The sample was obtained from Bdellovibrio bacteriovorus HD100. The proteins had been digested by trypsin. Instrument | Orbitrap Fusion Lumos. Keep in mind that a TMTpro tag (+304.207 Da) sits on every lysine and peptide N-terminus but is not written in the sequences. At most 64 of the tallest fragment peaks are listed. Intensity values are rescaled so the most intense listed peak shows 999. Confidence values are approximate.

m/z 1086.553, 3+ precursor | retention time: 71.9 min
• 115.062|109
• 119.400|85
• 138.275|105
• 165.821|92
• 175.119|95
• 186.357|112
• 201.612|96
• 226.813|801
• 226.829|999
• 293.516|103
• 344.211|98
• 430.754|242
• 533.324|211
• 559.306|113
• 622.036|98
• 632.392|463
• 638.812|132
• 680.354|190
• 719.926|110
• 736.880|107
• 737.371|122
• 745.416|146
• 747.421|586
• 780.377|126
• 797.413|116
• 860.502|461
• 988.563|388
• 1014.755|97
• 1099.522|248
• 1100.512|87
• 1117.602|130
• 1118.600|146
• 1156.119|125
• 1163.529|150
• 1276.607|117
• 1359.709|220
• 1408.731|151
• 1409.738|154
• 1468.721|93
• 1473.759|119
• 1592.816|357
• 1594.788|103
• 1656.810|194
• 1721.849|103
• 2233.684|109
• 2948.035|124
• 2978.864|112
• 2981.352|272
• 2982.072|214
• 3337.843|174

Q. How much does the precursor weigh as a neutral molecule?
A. 3256.637 Da, which is the difference m/z − 1.00728 multiplied by 3.

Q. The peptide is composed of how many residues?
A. The peptide has 26 residues.

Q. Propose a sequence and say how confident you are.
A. EVVDLQENQIEPSPVLGNEHAM[Oxidation]SFVR
Certainty: 0.99

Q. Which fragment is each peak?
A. 175.119 [y1] | 533.324 [b2] | 632.392 [b3] | 638.812 [y11++] | 747.421 [b4] | 780.377 [y14++] | 860.502 [b5] | 988.563 [b6] | 1099.522 [y10-CH4SO] | 1117.602 [b7] | 1118.600 [b7 13C] | 1163.529 [y10] | 1276.607 [y11] | 1359.709 [b9] | 1408.731 [y13-CH4SO] | 1409.738 [y13-CH4SO 13C] | 1592.816 [y15-CH4SO] | 1656.810 [y15] | 1721.849 [y16-CH4SO]